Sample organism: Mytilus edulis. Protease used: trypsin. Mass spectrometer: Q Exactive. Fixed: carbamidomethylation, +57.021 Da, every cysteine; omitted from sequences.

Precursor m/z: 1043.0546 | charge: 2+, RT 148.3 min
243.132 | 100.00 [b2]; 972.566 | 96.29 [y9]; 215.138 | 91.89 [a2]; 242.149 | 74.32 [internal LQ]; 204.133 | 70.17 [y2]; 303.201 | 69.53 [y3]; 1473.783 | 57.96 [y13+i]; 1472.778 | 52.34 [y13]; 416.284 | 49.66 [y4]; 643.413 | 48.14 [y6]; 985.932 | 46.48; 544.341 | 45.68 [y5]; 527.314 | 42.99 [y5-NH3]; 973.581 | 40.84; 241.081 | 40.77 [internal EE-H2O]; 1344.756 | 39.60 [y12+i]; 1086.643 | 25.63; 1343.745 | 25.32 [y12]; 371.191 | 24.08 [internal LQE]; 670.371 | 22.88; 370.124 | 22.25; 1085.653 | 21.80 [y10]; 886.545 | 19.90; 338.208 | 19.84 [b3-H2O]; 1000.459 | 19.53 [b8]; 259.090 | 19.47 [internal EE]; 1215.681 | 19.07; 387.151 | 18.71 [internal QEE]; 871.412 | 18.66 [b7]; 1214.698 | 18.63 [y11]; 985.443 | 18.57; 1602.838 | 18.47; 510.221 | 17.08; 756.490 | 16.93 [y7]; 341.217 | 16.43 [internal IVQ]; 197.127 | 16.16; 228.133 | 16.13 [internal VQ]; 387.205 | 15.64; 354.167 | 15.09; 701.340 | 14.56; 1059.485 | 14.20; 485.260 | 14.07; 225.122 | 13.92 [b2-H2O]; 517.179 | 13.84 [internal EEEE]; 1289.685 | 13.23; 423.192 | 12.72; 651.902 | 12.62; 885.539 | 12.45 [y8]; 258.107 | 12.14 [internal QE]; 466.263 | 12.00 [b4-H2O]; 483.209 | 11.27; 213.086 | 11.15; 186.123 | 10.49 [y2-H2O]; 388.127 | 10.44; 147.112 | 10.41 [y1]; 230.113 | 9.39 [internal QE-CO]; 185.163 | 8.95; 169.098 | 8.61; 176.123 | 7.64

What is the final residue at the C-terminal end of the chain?
K, that is, lysine.

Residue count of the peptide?
Its length is 18 residues.

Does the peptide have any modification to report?
No reportable modification.

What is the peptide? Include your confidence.
EILQEEEELSEIVQLVGK (99%)

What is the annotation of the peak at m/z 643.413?
That peak, m/z 643.413, is y6: the last 6 residues (VQLVGK), charge 1+.

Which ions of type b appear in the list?
b2, b7 and b8.